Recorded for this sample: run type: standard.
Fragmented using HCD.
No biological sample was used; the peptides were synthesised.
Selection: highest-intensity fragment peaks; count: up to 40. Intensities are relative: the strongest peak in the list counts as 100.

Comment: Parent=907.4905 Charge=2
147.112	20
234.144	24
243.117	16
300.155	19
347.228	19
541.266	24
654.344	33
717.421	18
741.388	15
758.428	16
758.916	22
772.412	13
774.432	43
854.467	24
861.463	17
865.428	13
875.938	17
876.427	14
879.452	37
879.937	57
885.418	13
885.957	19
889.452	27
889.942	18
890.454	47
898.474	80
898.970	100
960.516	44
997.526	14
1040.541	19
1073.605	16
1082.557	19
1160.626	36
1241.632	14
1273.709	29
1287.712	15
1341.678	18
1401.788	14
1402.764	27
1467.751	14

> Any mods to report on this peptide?
Nope.

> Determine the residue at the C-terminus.
Lysine, written K.

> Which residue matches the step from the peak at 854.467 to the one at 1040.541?
Observed difference: 186.074. Matching residue: tryptophan (W). Residue mass: 186.079.

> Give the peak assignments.
y1 (147.112); y2 (234.144); y3 (347.228); y7 (717.421); y8 (774.432); y9 (960.516); y10 (1073.605); y11 (1160.626); y12 (1273.709); y13 (1401.788); b5 (541.266); b6 (654.344); b7 (741.388); b8 (854.467); b9 (1040.541); b14 (1467.751); p-H2O^2+ (898.474); p-NH3^2+ (898.970)

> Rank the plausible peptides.
PSDLQLSLWGGDVVLSK - 99%

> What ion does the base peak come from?
m/z 898.970, ion p-NH3^2+, the whole peptide after loss of ammonia.

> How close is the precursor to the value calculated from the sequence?
We calculate m/z 907.4884, so the error is +2.4 ppm.

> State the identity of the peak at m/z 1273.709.
The peak at m/z 1273.709 belongs to y12, i.e. the last 12 residues (LSLWGGDVVLSK), charge 1+.

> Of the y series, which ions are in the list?
y1, y2, y3, y7, y8, y9, y10, y11, y12 and y13.